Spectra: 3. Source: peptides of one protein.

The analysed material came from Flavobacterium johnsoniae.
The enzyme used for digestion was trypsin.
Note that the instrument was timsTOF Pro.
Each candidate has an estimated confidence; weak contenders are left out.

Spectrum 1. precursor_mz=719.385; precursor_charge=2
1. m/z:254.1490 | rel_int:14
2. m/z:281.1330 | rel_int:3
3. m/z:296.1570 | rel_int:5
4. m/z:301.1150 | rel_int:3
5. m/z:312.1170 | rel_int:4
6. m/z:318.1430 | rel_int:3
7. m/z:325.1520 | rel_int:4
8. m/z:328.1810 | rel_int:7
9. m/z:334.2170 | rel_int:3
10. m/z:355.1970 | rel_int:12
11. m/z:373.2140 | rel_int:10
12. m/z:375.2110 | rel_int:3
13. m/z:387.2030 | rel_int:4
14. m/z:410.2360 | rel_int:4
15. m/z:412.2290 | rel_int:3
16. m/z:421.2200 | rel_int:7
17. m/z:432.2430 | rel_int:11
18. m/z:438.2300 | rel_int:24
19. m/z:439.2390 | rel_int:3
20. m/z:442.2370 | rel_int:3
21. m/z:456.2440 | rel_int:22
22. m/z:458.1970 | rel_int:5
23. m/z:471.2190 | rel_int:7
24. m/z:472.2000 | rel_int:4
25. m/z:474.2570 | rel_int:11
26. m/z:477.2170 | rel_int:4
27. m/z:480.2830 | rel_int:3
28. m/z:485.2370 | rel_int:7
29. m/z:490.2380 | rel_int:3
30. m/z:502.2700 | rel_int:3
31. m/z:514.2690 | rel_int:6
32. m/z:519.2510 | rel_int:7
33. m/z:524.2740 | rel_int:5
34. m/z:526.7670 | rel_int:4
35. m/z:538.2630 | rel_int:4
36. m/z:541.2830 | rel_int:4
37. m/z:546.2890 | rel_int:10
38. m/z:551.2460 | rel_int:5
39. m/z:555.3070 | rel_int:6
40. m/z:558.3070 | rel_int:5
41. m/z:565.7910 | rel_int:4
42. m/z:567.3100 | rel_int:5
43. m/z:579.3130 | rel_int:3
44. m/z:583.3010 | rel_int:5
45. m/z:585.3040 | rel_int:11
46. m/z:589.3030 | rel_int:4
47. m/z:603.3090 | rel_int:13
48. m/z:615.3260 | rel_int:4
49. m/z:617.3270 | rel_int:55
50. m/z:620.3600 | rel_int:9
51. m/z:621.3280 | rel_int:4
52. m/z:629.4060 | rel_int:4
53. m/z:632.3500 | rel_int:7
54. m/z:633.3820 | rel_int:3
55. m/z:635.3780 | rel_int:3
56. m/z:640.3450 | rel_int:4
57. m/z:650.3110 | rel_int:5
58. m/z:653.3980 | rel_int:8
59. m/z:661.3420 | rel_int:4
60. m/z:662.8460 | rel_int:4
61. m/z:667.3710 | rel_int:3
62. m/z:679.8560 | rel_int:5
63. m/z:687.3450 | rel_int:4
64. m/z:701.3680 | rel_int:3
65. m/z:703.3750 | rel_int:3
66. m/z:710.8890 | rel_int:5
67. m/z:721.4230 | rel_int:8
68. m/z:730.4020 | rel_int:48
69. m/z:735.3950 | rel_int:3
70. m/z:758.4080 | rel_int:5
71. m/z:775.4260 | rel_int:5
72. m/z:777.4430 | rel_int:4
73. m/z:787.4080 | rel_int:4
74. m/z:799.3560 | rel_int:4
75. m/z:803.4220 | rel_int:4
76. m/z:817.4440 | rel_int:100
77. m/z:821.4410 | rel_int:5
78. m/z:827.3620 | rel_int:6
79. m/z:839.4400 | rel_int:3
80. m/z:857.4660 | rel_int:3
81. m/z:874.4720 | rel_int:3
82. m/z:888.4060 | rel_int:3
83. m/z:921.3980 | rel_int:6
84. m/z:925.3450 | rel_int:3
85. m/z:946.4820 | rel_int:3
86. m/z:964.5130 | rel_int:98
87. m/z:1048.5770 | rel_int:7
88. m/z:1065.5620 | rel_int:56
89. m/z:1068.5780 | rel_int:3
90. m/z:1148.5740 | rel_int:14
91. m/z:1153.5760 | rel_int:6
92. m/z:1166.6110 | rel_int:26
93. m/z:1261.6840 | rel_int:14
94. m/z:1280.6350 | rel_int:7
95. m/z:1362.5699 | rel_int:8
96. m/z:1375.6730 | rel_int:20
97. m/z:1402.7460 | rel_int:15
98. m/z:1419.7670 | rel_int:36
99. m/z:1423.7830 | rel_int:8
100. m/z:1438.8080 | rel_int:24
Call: GTLTTFSIANDVAK - 99%
Peak assignments:
b3-H2O 254.1490
internal AND 301.1150
b4-H2O 355.1970
b4 373.2140
y4 432.2430
b5-H2O 456.2440
b5 474.2570
y10-H2O^2 524.2740
y5 546.2890
b6-H2O 603.3090
y6 617.3270
b6 621.3280
y12^2 640.3450
y7 730.4020
b8-H2O 803.4220
y8 817.4440
b8 821.4410
b9-H2O 874.4720
y9 964.5130
y10 1065.5620
y11 1166.6110
y12-H2O 1261.6840

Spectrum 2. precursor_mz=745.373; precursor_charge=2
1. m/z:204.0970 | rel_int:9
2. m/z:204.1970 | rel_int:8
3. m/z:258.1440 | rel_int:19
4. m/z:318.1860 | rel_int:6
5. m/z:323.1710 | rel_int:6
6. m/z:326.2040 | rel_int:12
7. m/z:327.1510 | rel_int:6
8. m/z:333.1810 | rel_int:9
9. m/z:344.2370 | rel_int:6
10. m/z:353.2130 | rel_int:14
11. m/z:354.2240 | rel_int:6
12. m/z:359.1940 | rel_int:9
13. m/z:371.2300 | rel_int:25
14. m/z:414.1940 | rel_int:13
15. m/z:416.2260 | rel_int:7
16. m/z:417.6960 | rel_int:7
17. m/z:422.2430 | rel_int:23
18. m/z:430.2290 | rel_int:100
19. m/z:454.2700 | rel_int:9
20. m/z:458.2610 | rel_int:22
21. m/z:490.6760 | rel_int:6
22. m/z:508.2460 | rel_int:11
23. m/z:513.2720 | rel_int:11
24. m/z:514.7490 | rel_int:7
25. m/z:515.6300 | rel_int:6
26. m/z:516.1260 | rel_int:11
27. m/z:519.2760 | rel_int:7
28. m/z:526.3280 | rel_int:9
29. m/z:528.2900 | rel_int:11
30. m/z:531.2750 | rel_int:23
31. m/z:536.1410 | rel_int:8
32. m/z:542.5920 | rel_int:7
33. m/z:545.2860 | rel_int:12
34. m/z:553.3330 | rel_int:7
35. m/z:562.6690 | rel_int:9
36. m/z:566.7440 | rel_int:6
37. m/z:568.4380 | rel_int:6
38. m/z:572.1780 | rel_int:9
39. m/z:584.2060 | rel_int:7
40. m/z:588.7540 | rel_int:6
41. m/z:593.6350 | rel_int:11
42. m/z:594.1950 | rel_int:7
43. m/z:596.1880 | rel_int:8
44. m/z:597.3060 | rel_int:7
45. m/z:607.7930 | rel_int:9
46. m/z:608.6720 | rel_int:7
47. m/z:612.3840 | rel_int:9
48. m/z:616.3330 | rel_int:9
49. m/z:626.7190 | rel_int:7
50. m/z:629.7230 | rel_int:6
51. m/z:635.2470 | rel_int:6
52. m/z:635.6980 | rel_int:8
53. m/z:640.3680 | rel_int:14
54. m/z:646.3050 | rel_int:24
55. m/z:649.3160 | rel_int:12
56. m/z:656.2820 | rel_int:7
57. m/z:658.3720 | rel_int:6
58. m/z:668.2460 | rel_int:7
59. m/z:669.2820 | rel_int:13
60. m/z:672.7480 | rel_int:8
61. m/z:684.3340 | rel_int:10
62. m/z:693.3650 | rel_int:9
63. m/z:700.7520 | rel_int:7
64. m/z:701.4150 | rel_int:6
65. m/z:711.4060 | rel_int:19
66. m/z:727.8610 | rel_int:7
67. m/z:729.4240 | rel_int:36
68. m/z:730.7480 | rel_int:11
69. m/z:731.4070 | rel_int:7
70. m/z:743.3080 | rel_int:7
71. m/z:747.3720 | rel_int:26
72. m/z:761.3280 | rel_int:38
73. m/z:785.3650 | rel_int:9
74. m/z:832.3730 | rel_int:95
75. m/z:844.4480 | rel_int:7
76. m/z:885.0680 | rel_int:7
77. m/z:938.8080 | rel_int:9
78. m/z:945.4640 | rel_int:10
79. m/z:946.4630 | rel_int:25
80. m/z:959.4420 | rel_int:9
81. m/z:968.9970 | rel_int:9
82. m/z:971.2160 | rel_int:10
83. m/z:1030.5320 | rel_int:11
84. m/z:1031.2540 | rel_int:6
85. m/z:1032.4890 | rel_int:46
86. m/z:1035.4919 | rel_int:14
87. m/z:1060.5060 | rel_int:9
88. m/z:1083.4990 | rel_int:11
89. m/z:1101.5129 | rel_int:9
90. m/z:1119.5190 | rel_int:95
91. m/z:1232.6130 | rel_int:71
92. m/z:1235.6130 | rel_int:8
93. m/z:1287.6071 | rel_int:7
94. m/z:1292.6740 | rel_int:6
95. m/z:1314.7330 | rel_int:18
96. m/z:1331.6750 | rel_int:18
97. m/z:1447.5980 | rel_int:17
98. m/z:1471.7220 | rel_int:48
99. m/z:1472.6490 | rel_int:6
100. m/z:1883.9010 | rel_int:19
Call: SAVLSSLADDTPEGK - 99%
Peak assignments:
b3 258.1440
y3 333.1810
b4-H2O 353.2130
internal SSLA 359.1940
b4 371.2300
y4 430.2290
b5 458.2610
y5-H2O 513.2720
y5 531.2750
b6 545.2860
y12-H2O^2 607.7930
b7-H2O 640.3680
y6 646.3050
b7 658.3720
b8-H2O 711.4060
b8 729.4240
y7-H2O 743.3080
y7 761.3280
y8 832.3730
b9 844.4480
y9 945.4640
y10 1032.4890
b11 1060.5060
y11-H2O 1101.5129
y11 1119.5190
y12 1232.6130
y13 1331.6750

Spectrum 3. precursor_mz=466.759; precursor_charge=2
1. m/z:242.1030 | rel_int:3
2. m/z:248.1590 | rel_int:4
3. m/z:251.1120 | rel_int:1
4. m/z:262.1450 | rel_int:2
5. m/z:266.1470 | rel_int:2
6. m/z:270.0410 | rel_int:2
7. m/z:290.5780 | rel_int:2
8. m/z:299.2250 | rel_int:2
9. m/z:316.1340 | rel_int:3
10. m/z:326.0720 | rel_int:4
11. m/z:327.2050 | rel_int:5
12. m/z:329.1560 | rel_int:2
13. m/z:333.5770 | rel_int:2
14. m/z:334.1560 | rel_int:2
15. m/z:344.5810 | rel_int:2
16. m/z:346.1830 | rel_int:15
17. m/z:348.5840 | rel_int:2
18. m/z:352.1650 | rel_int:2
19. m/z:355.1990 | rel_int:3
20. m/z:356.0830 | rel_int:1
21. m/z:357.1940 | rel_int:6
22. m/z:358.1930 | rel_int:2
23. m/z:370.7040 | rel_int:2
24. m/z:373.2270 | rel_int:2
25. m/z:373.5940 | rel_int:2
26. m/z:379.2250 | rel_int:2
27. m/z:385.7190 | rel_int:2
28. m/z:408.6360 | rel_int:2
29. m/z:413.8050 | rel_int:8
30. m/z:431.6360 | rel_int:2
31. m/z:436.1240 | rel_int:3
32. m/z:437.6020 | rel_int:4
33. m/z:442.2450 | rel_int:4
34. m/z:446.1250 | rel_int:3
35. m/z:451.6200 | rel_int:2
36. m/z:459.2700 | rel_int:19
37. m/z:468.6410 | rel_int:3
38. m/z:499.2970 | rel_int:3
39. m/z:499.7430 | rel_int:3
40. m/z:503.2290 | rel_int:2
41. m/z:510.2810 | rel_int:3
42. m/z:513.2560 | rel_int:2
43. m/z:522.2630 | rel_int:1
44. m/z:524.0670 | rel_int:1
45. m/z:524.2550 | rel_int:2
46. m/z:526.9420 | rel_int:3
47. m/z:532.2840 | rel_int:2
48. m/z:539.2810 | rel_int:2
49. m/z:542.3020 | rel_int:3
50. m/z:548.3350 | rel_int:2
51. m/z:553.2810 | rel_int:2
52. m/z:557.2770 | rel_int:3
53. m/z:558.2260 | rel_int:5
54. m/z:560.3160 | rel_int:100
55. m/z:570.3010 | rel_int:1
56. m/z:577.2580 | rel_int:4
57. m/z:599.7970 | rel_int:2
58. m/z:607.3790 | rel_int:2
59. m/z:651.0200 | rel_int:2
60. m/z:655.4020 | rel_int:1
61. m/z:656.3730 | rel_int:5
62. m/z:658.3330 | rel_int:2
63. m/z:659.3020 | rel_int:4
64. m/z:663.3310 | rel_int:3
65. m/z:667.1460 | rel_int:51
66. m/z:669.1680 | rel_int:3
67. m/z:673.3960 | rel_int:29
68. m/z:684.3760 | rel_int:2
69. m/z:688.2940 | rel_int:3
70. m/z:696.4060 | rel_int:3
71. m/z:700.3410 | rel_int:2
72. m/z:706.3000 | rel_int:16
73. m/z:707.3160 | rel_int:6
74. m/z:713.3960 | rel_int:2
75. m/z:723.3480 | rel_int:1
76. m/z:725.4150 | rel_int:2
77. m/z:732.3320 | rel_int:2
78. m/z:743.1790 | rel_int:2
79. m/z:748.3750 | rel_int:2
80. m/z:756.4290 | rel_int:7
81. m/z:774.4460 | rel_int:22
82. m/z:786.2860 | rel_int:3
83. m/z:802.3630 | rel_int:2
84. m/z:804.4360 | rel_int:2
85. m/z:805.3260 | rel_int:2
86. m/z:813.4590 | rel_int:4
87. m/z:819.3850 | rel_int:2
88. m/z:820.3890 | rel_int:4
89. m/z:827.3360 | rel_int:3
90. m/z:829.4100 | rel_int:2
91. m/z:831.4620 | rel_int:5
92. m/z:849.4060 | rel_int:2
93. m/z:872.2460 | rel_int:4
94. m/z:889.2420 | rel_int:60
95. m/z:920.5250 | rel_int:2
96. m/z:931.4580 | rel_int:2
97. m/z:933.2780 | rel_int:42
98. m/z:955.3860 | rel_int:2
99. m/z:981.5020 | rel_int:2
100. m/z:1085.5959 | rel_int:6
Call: TGTITIGNR - 99%
Peak assignments:
y3-NH3 329.1560
y3 346.1830
b4-H2O 355.1990
y4-NH3 442.2450
y4 459.2700
y5-H2O 542.3020
y5 560.3160
y6-NH3 656.3730
y6 673.3960
y7-H2O 756.4290
y7 774.4460
y8-H2O 813.4590
y8 831.4620

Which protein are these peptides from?
Potassium-transporting ATPase ATP-binding subunit (kdpB, A0A1M5U5V9).

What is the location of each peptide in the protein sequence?
TGTITIGNR (308-316), SAVLSSLADDTPEGK (335-349), GTLTTFSIANDVAK (578-591).

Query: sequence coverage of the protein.
6% coverage, from 38 of 685 residues.